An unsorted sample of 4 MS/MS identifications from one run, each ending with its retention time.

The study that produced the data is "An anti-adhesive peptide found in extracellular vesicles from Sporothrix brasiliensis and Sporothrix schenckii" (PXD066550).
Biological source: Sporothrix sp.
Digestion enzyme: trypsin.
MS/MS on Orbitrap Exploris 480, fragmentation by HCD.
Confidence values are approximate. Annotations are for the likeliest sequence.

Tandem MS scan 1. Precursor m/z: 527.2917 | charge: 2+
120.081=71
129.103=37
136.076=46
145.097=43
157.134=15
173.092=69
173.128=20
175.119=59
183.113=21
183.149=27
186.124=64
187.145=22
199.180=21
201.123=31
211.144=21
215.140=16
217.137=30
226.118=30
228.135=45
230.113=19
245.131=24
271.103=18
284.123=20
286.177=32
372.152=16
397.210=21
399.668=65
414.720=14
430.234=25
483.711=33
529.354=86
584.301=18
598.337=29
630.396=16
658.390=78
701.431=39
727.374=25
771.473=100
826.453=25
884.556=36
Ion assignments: 120.081: immonium F, 136.076: immonium Y, 175.119: y1+, 228.135: b2+, 598.337: y4+, 727.374: y5+, 826.453: y6+
Top hit: LNVEFLYR
Confidence: confident
Eluted at 76.0 min

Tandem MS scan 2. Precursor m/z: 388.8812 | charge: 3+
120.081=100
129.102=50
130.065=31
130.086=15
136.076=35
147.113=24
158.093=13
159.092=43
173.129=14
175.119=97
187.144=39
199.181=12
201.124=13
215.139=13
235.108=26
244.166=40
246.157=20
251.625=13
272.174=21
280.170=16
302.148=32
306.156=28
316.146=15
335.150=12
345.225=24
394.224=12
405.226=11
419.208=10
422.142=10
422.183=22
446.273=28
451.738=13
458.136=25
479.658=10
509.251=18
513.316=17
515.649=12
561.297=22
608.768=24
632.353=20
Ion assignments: 158.093: y1-NH3+, 159.092: immonium W, 175.119: y1+, 246.157: y2+, 306.156: b3+, 345.225: y3+, 405.226: b4+, 446.273: y4+, 632.353: y5+
Top hit: PAHVQWTVAR
Confidence: confident
Eluted at 37.3 min

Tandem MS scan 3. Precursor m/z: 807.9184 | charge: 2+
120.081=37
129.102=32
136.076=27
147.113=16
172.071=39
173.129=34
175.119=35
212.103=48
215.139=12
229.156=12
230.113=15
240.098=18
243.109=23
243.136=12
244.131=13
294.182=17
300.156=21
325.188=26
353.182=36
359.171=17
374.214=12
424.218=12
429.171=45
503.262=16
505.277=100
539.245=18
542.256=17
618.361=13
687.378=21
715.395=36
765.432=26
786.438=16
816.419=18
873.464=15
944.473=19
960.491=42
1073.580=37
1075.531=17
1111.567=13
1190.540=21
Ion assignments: 172.071: b1+, 175.119: y1+, 243.109: b2+, 300.156: ADI internal, 429.171: b4+, 542.256: b5+, 715.395: y6+, 786.438: y7+, 873.464: y8+, 960.491: y9+, 1073.580: y10+
Top hit: (carb)-QAADILSSAPAMQIR
Confidence: probable
Eluted at 88.7 min

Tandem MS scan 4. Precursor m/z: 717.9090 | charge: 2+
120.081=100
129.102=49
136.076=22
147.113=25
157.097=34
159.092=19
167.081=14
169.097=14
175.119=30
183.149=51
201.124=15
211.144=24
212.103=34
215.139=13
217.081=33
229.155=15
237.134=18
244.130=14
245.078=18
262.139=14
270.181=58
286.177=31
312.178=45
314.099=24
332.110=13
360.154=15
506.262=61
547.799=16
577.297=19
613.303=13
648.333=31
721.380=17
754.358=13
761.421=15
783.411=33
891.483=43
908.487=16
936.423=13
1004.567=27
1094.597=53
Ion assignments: 129.102: a1+, 157.097: b1+, 175.119: y1+, 270.181: b2+, 312.178: y2+, 547.799: y10++, 613.303: y5+, 783.411: y7+, 1094.597: y10+
Top hit: (carb)-LLAPTIGISVDHR
Confidence: probable
Eluted at 85.6 min